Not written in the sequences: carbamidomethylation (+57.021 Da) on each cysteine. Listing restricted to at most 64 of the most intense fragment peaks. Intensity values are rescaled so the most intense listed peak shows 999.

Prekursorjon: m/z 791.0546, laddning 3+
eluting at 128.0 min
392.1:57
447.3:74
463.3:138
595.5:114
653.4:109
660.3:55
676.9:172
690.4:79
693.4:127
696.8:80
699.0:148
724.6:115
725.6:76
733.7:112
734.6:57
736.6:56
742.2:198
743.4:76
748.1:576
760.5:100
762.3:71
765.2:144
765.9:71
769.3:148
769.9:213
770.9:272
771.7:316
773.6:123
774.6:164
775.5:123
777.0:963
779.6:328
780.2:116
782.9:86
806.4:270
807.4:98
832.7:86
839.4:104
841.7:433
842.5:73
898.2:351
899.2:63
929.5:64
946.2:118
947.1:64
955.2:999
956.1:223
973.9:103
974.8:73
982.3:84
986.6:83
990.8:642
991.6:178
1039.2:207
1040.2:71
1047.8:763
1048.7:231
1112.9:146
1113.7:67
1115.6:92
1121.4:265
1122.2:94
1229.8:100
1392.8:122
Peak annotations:
955.2 y15 2+
1047.8 y17 2+
990.8 y16 2+
748.1 y18 3+
841.7 y13 2+
898.2 y14 2+
806.4 y6
1121.4 y18 2+
676.9 y10 2+
774.6 b13-H2O 2+
699.0 y17 3+
463.3 b4
693.4 y5
946.2 y15-H2O 2+
595.5 y9 2+
733.7 y11 2+ or b12 2+
807.4 y6 isotope
690.4 b6
447.3 y3
392.1 b3
Sequence: [+43.0058]-SFNANLDTLYRQVIMDHYK, probability 75%
Observed mass: 2370.142 Da

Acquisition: The sample under study is from Bacillus subtilis subsp. subtilis str. 168. Cells sonicated; optional small-protein enrichment on 8.5 nm pore styrene-divinylbenzene resin; TCEP/iodoacetamide; digestion with trypsin, Lys-C or Arg-C (RapiGest in main experiment); C18 tips; nanoLC C18 20 cm; top20 CID on Orbitrap Elite or top10 HCD on Q Exactive. Sample conditions: strain: 168 trp+; material: cells; extract: Lys-C digest; method: LTQ Orbitrap Elite, CID. The protease here was trypsin. Peptides were fragmented with CID. Fragment masses are of low resolution, good to about 0.5 m/z.